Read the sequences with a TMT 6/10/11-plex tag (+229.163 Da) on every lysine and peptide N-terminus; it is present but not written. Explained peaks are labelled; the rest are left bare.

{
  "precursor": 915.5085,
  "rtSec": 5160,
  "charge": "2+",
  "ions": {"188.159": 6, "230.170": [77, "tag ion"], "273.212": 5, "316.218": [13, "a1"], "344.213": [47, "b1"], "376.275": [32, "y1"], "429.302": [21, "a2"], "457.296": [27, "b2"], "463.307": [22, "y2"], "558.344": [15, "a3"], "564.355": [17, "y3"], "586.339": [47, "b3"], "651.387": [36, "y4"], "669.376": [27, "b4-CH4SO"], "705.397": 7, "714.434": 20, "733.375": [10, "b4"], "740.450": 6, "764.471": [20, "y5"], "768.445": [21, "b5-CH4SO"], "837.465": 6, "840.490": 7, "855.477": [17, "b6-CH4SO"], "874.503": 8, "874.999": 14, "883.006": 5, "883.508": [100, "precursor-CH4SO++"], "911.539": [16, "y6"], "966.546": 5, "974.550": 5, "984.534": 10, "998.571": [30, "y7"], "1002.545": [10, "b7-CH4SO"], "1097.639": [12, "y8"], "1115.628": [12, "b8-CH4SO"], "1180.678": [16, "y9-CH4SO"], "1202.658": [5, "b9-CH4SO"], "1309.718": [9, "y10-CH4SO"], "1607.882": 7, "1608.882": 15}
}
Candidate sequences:
  NLEM[Oxidation]VSFLSTSK, high
Modified residues: oxidation on M4
Chemical formula: C75[13C]8H138N16[15N]2O25S
Error: +0.8 ppm
Share of listed intensity explained: 84%
Backbone bonds with an ion: 11 of 11
Precursor neutral mass: 1829.002 Da
Order taken from the database: none

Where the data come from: Origin (species): Drosophila melanogaster. Sample conditions: run type: fraction series; strain: w1118; material: thorax (skeletal muscle), male; mixed conditions: age 1 week and 8 weeks; fraction: 9. Proteins were cut into peptides with trypsin. MS2 spectra: HCD, acquired on Orbitrap Fusion.